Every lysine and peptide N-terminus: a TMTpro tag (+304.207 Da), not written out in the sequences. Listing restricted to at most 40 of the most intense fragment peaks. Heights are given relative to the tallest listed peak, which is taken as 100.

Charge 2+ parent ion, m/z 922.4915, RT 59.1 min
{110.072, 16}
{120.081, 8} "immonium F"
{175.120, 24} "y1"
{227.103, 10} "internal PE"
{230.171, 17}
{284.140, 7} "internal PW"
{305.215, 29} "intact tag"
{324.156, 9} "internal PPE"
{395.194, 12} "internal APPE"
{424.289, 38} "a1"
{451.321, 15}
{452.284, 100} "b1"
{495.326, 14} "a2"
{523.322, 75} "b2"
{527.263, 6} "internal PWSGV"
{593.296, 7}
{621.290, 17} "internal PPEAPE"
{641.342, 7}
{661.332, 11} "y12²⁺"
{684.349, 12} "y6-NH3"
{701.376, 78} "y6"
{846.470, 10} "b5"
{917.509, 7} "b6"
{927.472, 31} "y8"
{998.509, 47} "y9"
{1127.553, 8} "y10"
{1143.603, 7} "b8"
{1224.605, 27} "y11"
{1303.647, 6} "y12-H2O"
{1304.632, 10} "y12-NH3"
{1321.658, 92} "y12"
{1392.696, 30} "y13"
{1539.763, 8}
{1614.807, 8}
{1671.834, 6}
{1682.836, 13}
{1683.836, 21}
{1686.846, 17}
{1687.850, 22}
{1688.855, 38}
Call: FAPPEAPEPWSGVR
Reliability: 99%
Could also be: n/a
Modifications: only the fixed ones | Elemental formula: C80[13C]7H127N19[15N]2O23 | Precursor error: +5.2 ppm | Explained intensity: 79% | Stretches of unproven order: P7-E8, P9-V13

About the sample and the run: The origin of the sample is Mus musculus. Conditions of this sample: run type: fraction series; material: liver; fraction: 40. Proteolysis: trypsin. How were the spectra acquired? On Orbitrap Exploris 480, using HCD.